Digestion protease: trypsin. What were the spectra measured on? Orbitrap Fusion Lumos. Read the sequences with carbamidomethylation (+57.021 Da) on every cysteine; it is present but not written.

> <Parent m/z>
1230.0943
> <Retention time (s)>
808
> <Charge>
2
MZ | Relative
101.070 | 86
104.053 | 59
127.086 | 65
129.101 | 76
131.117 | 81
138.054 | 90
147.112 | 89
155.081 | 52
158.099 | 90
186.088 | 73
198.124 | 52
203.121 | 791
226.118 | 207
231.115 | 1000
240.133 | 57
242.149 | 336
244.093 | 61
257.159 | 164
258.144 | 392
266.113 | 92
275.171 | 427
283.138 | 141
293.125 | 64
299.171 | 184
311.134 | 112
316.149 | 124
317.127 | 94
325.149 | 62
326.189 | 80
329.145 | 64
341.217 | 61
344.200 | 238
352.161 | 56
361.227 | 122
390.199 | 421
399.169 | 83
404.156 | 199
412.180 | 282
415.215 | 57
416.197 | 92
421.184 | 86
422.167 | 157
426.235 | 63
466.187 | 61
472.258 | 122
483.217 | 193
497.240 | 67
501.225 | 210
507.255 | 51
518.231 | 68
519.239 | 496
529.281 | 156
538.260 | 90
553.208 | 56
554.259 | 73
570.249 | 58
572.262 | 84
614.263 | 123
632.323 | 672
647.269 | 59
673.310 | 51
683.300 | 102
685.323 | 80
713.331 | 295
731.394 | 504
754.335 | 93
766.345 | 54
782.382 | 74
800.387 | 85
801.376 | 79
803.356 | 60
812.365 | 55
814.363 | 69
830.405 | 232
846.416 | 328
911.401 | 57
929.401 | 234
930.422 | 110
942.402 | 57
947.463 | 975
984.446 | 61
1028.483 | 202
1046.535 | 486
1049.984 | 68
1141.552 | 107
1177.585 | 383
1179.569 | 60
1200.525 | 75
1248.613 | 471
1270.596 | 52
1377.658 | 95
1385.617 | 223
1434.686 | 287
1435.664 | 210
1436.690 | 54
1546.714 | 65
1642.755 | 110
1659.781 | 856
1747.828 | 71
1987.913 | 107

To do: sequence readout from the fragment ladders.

For precursor m/z 1230.0943 and charge 2+: neutral mass 2458.174 Da.

Stepping through the y ions from the C-terminus, beginning from water plus a proton (19.018):
y1 147.112: +128.094 = K
y2 275.171: +128.059 = Q
y3 390.199: +115.028 = D
y4 519.239: +129.040 = E
y5 632.323: +113.084 = L/I
y6 731.394: +99.071 = V
y7 846.416: +115.022 = D
y8 947.463: +101.047 = T
y9 1046.535: +99.072 = V
y10 1177.585: +131.050 = M
y11 1248.613: +71.028 = A
y12 1377.658: +129.045 = E
y13 1434.686: +57.028 = G
y15 1659.781: +225.095 = perhaps P + Q (order unknown)
y ion 1987.913: +328.132 = residues not identified by this step
Beyond the last y ion, up to the whole peptide (MH+): 471.27 = residues not identified by this step

b-ion ladder, read starting at the N-terminus, from a single proton (1.007):
b2 231.115: +230.108 = perhaps E + T, or M + V (order unknown)
b3 344.200: +113.085 = L/I
b4 472.258: +128.058 = Q
b5 529.281: +57.023 = G
b ion 800.387: +271.106 = residues not identified by this step

From these steps alone: <230.108>LQG<271.106><225.095>GEAMVTDVLEDQK. L = Leu or Ile.

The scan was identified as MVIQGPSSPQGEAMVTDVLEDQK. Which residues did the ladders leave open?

MV weighs 230.109, for the gap of 230.108.
PSS weighs 271.117, for the gap of 271.106.
PQ weighs 225.111, for the gap of 225.095.
Total: 2458.172 Da calculated, 2458.174 Da from the precursor.

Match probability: 99%
Peak annotations: Q immonium at 101.070, M immonium at 104.053, int. GP-CO at 127.086, y1-H2O at 129.101, y1 at 147.112, int. GP at 155.081, int. QG at 186.088, int. PQ-CO at 198.124, a2 at 203.121, int. PQ at 226.118, b2 at 231.115, int. IQ at 242.149, int. DQ at 244.093, y2-H2O at 257.159, y2-NH3 at 258.144, y2 at 275.171, int. QGP at 283.138, int. IQG at 299.171, int. VTD at 316.149, b3-H2O at 326.189, int. GPSS at 329.145, int. VIQ at 341.217, b3 at 344.200, y3 at 390.199, int. PQGE at 412.180, int. VTDV at 415.215, b4 at 472.258, int. PQGEA at 483.217, y4-H2O at 501.225, y4 at 519.239, b5 at 529.281, int. PSSPQG at 554.259, int. PQGEAM at 614.263, y5 at 632.323, y6 at 731.394, b8-H2O at 782.382, b8 at 800.387, y15²⁺ at 830.405, y7 at 846.416, y8 at 947.463, y9 at 1046.535, y20-NH3²⁺ at 1049.984, y10 at 1177.585, y11 at 1248.613, y12 at 1377.658, y13 at 1434.686, y15-NH3 at 1642.755, y15 at 1659.781, y19 at 1987.913